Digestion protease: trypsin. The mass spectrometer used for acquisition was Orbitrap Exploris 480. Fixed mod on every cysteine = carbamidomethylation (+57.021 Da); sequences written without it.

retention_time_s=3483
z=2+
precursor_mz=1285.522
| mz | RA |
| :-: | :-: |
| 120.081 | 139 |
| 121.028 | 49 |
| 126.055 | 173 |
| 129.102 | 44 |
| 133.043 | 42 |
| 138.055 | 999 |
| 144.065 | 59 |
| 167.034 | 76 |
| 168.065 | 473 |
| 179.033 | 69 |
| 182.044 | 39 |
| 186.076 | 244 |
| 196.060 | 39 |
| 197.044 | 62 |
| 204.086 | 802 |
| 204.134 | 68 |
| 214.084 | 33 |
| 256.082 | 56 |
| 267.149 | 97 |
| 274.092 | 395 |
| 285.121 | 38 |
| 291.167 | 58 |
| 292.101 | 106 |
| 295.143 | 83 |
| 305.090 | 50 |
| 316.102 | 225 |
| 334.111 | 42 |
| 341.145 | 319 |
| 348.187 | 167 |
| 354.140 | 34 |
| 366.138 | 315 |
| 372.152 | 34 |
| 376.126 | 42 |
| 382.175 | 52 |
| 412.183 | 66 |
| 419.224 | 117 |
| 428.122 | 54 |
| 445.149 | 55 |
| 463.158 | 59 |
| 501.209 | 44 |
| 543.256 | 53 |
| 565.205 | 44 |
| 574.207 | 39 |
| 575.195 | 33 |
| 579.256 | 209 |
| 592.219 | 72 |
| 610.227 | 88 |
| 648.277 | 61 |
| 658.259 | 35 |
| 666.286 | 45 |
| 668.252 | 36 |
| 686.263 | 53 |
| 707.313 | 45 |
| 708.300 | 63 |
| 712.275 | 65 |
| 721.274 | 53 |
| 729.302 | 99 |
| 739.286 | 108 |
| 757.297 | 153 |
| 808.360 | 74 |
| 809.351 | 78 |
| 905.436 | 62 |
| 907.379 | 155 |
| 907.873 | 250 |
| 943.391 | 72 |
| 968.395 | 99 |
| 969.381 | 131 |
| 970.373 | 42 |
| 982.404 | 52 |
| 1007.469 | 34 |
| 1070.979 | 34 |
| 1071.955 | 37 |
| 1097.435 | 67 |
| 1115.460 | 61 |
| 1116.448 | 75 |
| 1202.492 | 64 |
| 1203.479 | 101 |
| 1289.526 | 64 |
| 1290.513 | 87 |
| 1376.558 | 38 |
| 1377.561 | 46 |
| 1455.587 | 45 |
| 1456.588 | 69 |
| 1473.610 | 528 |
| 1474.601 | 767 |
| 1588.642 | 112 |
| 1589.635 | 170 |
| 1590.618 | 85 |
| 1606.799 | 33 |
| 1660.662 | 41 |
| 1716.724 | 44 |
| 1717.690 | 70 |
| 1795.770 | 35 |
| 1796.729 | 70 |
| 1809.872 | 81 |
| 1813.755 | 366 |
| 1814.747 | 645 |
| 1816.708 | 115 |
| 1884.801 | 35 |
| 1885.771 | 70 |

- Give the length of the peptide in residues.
  It contains 25 residues.

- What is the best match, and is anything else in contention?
  FFSSGCAPGADPSSSFCTQCAGSGK, probability 0.99

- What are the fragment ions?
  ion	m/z
imm. F	120.081
y1-H2O	129.102
imm. C(cam)	133.043
y2	204.134
a2	267.149
y3	291.167
b2	295.143
internal SGC	305.090
internal PGAD	341.145
y4	348.187
internal SGCA	376.126
b3	382.175
y5	419.224
y6	579.256
b6-H2O	668.252
b6	686.263
y7	707.313
a7	729.302
b7-H2O	739.286
b7	757.297
y8	808.360
y18 2+	907.379
y18 2+ 13C	907.873
y9	968.395
b10	982.404
b11	1097.435
y10	1115.460
y11	1202.492
y24-NH3 2+	1203.479
y12	1289.526
y13	1376.558
y13 13C	1377.561
b15	1455.587
y14-NH3	1456.588
y14	1473.610
y15	1588.642
y15 13C	1589.635
y18-NH3	1796.729
y18	1813.755
y18 13C	1814.747
y19	1884.801

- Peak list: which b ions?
  b2, b3, b6, b7, b10, b11 and b15.